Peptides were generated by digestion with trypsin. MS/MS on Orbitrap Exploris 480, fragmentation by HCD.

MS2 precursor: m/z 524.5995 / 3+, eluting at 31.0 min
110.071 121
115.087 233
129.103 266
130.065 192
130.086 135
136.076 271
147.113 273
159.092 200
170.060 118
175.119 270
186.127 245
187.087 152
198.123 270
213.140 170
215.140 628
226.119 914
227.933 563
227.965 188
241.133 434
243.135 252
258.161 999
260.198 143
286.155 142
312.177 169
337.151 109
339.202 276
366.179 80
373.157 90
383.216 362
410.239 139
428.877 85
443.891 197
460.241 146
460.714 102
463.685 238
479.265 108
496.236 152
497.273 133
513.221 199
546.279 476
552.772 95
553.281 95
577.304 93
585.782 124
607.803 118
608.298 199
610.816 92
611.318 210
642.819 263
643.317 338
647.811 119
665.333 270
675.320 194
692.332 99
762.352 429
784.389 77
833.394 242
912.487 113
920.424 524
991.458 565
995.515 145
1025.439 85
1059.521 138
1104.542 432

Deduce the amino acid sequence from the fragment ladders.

From precursor m/z 524.5995 and charge 3+, the neutral mass comes to 1570.777 Da.

From a start of water plus a proton (19.018), the y ions read from the C-terminal end:
y1 175.119: +156.101 = R
y2 312.177: +137.058 = H
y3 383.216: +71.039 = A
y4 546.279: +163.063 = Y
y5 675.320: +129.041 = E
y6 762.352: +87.032 = S
y7 833.394: +71.042 = A
y8 920.424: +87.030 = S
y9 991.458: +71.034 = A
y10 1104.542: +113.084 = L/I
Whole peptide (MH+) minus the last y ion: 467.24 = a stretch of undetermined residues

That gives {467.24}LASASEYAHR; these steps do not settle the rest. Leu and Ile weigh the same, so both are written L.

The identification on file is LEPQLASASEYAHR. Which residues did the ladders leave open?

467.24 Da is LEPQ, whose residues add up to 467.238.
Total: 1570.774 Da calculated, 1570.777 Da from the precursor.

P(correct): 0.99
Interpreted peaks: y1 (175.119) | y2 (312.177) | y3 (383.216) | y4 (546.279) | y5 (675.320) | y6 (762.352) | y7 (833.394) | y8 (920.424) | y8^2 (460.714) | y9 (991.458) | y9^2 (496.236) | y10 (1104.542) | y10^2 (552.772) | y12^2 (665.333) | y12^3 (443.891) | b2 (243.135) | y11-H2O^2 (607.803) | y11-NH3^2 (608.298) | a2 (215.140) | int(PQL) (339.202) | int(PQLA) (410.239) | int(PQLAS) (497.273) | imm H (110.071) | imm Y (136.076)